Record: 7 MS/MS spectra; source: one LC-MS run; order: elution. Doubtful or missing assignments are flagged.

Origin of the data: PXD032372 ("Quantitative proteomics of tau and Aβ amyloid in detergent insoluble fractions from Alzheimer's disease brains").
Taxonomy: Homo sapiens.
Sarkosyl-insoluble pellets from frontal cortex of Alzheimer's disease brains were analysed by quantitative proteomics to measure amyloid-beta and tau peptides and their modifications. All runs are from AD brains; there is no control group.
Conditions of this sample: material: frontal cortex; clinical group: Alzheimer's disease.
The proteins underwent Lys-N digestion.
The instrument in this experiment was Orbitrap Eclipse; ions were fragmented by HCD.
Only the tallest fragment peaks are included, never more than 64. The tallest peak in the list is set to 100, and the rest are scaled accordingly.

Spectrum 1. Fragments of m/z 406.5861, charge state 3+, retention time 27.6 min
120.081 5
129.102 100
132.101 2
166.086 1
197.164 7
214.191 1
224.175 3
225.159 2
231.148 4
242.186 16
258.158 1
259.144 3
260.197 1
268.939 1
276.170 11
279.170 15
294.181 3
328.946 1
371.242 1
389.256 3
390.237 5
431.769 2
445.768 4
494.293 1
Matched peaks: 132.101 (y1) | 445.768 (b7²⁺) | 494.293 (b8²⁺) | 120.081 (b2-H2O²⁺)
First choice: KQIHRQVPVL
Posterior probability: 75%

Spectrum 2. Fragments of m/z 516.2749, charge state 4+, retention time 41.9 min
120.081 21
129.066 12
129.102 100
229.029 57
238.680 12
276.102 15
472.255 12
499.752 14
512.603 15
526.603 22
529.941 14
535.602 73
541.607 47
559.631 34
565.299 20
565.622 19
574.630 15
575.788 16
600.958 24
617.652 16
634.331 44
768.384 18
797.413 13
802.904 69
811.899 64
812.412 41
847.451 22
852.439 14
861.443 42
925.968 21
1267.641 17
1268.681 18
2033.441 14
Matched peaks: none
First choice: not identified

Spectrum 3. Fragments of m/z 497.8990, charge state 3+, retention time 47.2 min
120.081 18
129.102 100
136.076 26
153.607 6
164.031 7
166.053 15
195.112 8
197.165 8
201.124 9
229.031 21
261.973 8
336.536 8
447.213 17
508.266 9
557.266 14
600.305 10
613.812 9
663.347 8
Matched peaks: 557.266 (b9²⁺) | 613.812 (b10²⁺)
First choice: KWGPWNAWSLC[Carbamidomethyl]S
Posterior probability: 60%

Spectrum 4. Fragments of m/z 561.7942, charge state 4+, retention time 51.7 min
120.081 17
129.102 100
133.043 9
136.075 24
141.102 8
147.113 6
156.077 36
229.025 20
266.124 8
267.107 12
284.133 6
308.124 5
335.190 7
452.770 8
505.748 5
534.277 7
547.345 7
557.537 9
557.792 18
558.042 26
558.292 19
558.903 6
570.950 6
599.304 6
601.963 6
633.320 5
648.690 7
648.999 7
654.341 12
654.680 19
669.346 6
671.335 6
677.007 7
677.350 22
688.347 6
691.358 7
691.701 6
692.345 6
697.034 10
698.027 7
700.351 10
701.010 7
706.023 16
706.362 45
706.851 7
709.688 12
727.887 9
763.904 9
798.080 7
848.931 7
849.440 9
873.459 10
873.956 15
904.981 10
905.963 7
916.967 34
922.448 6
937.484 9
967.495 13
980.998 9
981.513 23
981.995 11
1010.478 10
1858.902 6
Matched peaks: 156.077 (y1) | 284.133 (y2) | 1010.478 (y8) | 505.748 (y8²⁺) | 904.981 (y15²⁺) | 677.007 (y17³⁺) | 706.023 (y18³⁺) | 980.998 (b17²⁺) | 654.341 (b17³⁺) | 697.034 (b18³⁺) | 266.124 (y2-H2O) | 267.107 (y2-NH3) | 557.537 (precursor-NH3⁴⁺) | 308.124 (internal SGY) | 136.075 (immonium Y) | 557.792 (precursor-NH3⁴⁺ M+1) | 558.042 (precursor-NH3⁴⁺ M+2) | 558.292 (precursor-NH3⁴⁺ M+3) | 654.680 (b17³⁺ M+1)
First choice: KSGYLSSERLIPQRVMDQH
Posterior probability: 90%
Mods: none; Mass error: -0.2 ppm; Backbone bonds with an ion: 6 of 18; From protein: Ezrin (EZR, P15311)

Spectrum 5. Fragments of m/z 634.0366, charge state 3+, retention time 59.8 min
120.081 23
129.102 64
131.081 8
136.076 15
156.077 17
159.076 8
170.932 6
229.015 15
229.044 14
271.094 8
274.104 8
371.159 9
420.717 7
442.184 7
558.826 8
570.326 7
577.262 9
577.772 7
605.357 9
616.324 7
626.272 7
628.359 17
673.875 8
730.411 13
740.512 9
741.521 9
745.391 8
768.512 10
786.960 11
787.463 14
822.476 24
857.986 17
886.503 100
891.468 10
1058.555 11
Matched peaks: 673.875 (y13²⁺) | 730.411 (y14²⁺) | 786.960 (y15²⁺) | 822.476 (y16²⁺) | 857.986 (y17²⁺) | 886.503 (y18²⁺) | 745.391 (y7-H2O) | 1058.555 (y10-NH3) | 120.081 (b3-H2O²⁺) | 628.359 (precursor-NH3³⁺) | 131.081 (internal AS-CO) | 159.076 (internal AS) | 787.463 (y15²⁺ M+1)
First choice: KGAALITAVGVRLRTEASS
Posterior probability: 90%
Mods: none; Mass error: -1.2 ppm; Backbone bonds with an ion: 6 of 18; From protein: Hexokinase-1 (HK1, P19367)

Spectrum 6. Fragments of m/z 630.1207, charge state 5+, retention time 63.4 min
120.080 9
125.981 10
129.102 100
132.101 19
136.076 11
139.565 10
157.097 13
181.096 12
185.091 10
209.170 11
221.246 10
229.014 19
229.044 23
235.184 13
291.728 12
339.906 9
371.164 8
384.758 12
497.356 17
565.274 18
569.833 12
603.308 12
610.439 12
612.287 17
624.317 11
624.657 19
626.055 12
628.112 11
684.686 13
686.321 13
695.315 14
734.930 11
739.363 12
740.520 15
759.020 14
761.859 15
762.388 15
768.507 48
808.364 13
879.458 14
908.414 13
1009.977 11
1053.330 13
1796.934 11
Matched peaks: none
First choice: none found

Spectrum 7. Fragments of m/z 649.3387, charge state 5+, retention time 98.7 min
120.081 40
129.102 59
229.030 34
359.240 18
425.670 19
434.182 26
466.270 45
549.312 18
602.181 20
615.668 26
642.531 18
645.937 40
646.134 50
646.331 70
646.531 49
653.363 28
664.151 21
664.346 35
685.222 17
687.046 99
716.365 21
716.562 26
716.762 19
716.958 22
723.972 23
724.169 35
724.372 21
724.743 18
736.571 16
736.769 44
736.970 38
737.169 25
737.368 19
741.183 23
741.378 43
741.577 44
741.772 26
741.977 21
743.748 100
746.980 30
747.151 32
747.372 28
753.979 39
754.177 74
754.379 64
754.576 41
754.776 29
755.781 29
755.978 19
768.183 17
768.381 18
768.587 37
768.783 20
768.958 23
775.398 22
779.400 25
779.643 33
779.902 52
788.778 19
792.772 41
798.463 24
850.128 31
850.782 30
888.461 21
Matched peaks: 359.240 (y3) | 466.270 (y8²⁺) | 615.668 (y16³⁺) | 653.363 (y17³⁺) | 687.046 (y18³⁺) | 724.743 (y19³⁺) | 743.748 (y20³⁺) | 792.772 (y21³⁺) | 850.128 (y23³⁺) | 888.461 (y24³⁺) | 434.182 (b8²⁺) | 425.670 (b8-NH3²⁺) | 645.937 (precursor-NH3⁵⁺) | 120.081 (immonium F) | 646.134 (precursor-NH3⁵⁺ M+1) | 646.331 (precursor-NH3⁵⁺ M+2) | 646.531 (precursor-NH3⁵⁺ M+3)
First choice: KEANHDGDFGITLAELRALMELRSTDALR
Posterior probability: 90%
Mods: none; Mass error: +1.8 ppm; Backbone bonds with an ion: 10 of 28; From protein: Plasma membrane calcium-transporting ATPase 1 (ATP2B1, P20020)